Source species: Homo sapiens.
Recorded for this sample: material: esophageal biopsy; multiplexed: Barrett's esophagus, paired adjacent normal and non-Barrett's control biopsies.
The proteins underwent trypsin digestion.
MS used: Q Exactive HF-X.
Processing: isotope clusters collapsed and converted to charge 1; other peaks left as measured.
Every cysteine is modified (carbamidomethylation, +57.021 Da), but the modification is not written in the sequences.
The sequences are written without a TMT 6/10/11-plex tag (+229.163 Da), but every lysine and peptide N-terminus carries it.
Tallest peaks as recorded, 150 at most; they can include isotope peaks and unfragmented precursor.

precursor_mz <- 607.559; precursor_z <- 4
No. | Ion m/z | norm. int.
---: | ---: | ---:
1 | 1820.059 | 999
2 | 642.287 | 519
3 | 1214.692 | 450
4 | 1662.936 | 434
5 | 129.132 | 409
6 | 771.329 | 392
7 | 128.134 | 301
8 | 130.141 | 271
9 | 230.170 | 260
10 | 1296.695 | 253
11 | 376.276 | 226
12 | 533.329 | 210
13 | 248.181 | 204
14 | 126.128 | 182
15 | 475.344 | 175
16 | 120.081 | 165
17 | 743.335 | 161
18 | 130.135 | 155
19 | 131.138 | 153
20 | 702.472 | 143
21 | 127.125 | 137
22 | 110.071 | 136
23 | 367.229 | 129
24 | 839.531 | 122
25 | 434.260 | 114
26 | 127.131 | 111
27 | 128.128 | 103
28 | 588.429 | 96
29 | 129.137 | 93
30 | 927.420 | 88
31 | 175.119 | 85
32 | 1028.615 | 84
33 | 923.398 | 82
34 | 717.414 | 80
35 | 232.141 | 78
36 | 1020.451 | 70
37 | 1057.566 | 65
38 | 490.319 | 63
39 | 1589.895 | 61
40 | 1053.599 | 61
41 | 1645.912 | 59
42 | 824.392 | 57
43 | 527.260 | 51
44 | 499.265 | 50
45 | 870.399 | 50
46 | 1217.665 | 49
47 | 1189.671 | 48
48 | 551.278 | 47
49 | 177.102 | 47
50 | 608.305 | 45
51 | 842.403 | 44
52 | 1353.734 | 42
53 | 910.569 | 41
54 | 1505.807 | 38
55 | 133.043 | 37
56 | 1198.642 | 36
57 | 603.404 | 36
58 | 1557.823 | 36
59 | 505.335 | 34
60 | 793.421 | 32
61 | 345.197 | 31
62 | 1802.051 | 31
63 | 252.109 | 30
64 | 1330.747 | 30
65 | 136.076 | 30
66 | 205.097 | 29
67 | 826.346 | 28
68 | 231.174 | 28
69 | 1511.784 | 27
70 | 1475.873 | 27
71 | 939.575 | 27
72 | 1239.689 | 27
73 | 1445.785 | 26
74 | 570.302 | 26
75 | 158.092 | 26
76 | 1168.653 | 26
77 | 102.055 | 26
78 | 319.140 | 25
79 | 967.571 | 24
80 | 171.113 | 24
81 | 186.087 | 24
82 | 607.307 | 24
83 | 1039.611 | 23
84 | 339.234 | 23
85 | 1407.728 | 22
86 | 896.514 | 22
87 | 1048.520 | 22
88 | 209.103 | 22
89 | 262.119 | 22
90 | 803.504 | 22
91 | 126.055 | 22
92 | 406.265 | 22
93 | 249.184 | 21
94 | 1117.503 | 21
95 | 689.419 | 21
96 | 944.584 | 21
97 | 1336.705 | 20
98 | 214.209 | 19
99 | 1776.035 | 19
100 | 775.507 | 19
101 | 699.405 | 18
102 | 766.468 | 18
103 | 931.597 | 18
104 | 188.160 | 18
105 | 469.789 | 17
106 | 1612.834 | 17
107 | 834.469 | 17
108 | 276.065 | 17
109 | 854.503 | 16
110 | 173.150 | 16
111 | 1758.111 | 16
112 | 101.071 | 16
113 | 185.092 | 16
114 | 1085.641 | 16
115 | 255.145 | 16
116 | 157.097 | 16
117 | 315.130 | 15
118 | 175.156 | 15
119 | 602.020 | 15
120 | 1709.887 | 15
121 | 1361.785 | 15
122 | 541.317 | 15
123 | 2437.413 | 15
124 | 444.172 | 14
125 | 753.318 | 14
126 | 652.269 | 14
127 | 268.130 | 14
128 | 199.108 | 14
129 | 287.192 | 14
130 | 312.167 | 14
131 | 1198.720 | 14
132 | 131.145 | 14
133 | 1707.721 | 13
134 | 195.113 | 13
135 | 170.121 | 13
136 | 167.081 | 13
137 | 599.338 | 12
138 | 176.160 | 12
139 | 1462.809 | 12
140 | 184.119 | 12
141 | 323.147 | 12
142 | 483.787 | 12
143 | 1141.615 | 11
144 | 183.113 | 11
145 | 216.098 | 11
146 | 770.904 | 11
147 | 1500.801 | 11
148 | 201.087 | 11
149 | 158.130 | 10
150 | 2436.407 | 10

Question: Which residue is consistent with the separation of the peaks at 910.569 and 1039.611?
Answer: The gap is 129.042, which matches glutamate (E), residue mass 129.043.

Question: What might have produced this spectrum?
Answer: HCDEVGFNAEEAHNIVK (secure, 99%)

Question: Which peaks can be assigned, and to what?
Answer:
376.276	y1
475.344	y2
588.429	y3
702.472	y4
839.531	y5
910.569	y6
1039.611	y7
1168.653	y8
1239.689	y9
1353.734	y10
1500.801	y11
1557.823	y12
367.229	b1
184.119	b1++
527.260	b2
642.287	b3
771.329	b4
870.399	b5
927.420	b6
1336.705	y10-NH3
770.904	y12-NH3++
753.318	b4-H2O
339.234	a1
499.265	a2
743.335	a4
842.403	a5
315.130	int. NAE
319.140	int. GFN
323.147	int. AHN
444.172	int. NAEE
102.055	imm. E
110.071	imm. H
120.081	imm. F
133.043	imm. C(cam)
230.170	cleaved tag
126.128	tag reporter
127.125	tag reporter
127.131	tag reporter
128.128	tag reporter
128.134	tag reporter
129.132	tag reporter
129.137	tag reporter
130.135	tag reporter
130.141	tag reporter
131.138	tag reporter
131.145	tag reporter
231.174	cleaved tag M+1

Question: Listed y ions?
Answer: y1, y2, y3, y4, y5, y6, y7, y8, y9, y10, y11 and y12.

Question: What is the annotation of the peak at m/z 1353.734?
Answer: You are looking at y10 at m/z 1353.734, which corresponds to the last 10 residues (NAEEAHNIVK), charge 1+.